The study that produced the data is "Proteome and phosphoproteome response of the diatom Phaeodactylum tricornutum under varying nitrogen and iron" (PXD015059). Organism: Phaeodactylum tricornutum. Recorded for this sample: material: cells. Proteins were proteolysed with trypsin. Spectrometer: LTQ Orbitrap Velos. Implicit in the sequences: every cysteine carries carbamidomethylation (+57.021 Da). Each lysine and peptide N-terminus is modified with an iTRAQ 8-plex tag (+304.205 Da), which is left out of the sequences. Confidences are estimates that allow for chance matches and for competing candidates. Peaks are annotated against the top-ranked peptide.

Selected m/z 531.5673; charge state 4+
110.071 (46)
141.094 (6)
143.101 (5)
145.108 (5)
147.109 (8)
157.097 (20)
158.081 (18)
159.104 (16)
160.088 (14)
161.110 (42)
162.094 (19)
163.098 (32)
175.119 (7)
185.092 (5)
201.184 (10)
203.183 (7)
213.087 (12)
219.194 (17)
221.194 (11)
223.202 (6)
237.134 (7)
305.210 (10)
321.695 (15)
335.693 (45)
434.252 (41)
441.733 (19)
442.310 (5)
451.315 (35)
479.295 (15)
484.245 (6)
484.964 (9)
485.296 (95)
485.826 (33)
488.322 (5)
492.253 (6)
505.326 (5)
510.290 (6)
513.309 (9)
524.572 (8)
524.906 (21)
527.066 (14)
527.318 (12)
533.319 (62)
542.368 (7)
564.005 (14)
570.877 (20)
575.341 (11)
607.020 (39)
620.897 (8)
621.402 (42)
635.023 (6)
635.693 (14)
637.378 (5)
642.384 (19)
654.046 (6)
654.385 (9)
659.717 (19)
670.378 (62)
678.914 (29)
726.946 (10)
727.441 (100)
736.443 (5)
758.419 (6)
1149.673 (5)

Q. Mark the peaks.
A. 451.315 -> y1 +K, 442.310 -> y2++ +K, 485.826 -> y3++ +S, 542.368 -> y4++ +I, 570.877 -> y5++ +G, 621.402 -> y6++ +T, 678.914 -> y7++ +D, 727.441 -> y8++ +P, 485.296 -> y8+++, 564.005 -> y10+++ +VH, 434.252 -> b1 +Q(deam), 533.319 -> b2 +V, 670.378 -> b3 +H, 335.693 -> b3++, 441.733 -> b5++ +PD, 492.253 -> b6++ +T, 505.326 -> a2, 642.384 -> a3, 527.066 -> parent-H2O++++, 185.092 -> PD-CO internal, 213.087 -> PD internal, 237.134 -> VH internal, 110.071 -> imm H, 305.210 -> cleaved tag, 527.318 -> parent-H2O++++ isotope

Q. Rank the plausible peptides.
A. Q(deam)VHPDTGISKK, probability 99%